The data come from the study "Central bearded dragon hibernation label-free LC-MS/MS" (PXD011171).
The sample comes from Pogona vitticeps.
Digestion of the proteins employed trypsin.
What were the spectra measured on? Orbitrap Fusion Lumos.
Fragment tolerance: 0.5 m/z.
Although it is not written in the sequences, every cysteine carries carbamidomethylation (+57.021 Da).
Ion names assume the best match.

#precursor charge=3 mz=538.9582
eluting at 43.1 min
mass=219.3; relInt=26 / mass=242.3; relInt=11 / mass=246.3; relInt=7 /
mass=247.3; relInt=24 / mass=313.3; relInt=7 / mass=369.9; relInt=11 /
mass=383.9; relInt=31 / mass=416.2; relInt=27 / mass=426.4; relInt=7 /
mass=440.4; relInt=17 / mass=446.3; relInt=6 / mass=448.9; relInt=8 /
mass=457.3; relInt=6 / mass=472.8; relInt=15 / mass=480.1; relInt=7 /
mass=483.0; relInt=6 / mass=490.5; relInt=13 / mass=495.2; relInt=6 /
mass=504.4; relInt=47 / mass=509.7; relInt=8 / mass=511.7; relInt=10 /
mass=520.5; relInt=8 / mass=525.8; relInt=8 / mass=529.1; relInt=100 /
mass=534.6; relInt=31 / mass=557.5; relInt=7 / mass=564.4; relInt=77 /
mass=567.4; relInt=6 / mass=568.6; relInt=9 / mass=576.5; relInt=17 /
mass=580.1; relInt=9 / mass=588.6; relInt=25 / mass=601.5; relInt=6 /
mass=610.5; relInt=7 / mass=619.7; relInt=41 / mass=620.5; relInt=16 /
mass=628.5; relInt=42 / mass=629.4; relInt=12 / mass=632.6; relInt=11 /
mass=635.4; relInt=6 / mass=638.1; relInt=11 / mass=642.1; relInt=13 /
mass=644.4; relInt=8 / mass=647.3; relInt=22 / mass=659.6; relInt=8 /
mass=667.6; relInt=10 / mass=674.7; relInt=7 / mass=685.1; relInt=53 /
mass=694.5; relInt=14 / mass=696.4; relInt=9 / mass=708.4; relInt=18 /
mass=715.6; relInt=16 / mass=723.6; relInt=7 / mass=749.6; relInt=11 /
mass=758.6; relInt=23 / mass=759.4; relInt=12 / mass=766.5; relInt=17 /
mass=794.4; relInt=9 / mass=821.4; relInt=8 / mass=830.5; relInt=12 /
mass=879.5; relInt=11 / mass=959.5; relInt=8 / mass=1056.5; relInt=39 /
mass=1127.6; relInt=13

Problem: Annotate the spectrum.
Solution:
* 219.3 = a2
* 246.3 = y2
* 247.3 = b2
* 446.3 = y4
* 480.1 = y10++
* 529.1 = y11++
* 564.4 = y12++
* 576.5 = b12-H2O++
* 628.5 = y13++
* 685.1 = y14++
* 758.6 = y15++
* 830.5 = y9
* 959.5 = y10
* 1056.5 = y11
* 1127.6 = y12

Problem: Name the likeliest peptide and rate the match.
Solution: VFLQAPEAGGAKAEAR
Confidence: 0.99